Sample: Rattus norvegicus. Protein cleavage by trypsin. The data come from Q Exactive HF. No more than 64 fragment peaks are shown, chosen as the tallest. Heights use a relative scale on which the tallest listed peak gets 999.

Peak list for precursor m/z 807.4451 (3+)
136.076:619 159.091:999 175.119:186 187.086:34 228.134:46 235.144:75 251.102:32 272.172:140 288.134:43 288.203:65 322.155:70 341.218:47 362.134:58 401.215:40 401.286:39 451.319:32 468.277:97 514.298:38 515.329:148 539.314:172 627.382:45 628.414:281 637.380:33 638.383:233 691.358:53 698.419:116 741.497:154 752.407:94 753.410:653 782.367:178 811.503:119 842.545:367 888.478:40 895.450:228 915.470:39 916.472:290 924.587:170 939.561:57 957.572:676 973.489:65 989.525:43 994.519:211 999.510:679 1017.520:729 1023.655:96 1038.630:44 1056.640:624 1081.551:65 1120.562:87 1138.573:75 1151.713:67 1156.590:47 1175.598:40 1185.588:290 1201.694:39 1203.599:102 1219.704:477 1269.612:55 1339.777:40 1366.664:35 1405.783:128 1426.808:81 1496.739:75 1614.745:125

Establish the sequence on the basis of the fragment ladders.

Precursor neutral mass is 2419.313 Da (m/z 807.4451, charge state 3+).

Here is the y series, read from the C-terminus and starting from water plus a proton (19.018):
y1 175.119: +156.101 = R
y2 272.172: +97.053 = P
y3 401.215: +129.043 = E
y4 514.298: +113.083 = L/I
y5 627.382: +113.084 = L/I
y6 698.419: +71.037 = A
y7 811.503: +113.084 = L/I
y8 924.587: +113.084 = L/I
y9 1023.655: +99.068 = V
y10 1151.713: +128.058 = Q
y12 1339.777: +188.064 = a gap (could be G + M, or S + T, in either order)
y13 1426.808: +87.031 = S
From the end of the y ladder to the whole peptide (MH+): 993.51 = a gap that this step does not resolve

Take a proton (1.007) as the start and read the b series from the N-terminus:
b? 782.367: +781.360 = a gap that this step does not resolve
b? 895.450: +113.083 = L/I
b? 994.519: +99.069 = V
b? 1081.551: +87.032 = S
b? 1138.573: +57.022 = G
b? 1269.612: +131.039 = M
b? 1496.739: +227.127 = a gap (could be A + R, or L/I + N, or Q + V, in either order)

Partial sequence: [781.360]LVSGMQVLLALLEPR. Read L as L or I.

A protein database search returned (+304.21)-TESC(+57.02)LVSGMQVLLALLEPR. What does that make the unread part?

The gap of 781.360 is (+304.21)-TESC(+57.02), calculated 781.360.
Its calculated mass is 2419.314 Da, and the precursor gives 2419.313.

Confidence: 99%
Matched peaks: y1+ = 175.119, y2+ = 272.172, int(QVL) = 341.218, y3+ = 401.215, y4+ = 514.298, y5+ = 627.382, y6+ = 698.419, b4+ = 782.367, y7+ = 811.503, b5+ = 895.450, y8+ = 924.587, b6+ = 994.519, y9+ = 1023.655, b7+ = 1081.551, b8-H2O+ = 1120.562, b8+ = 1138.573, y10+ = 1151.713, b9+ = 1269.612, y12+ = 1339.777, y13+ = 1426.808, b11+ = 1496.739
Apparently also in the isolation window: (+304.21)-YAVDYTWYVDTILNLIR/3 at m/z 808.10, with y2+ = 288.203, y3+ = 401.286, y4+ = 515.329, b2+ = 539.314, y5+ = 628.414, b3+ = 638.383, y6+ = 741.497, b4+ = 753.410, y7+ = 842.545, b5+ = 916.472, y8+ = 957.572, b6+ = 1017.520, y9+ = 1056.640, b7+ = 1203.599, y10+ = 1219.704, b8+ = 1366.664, y11+ = 1405.783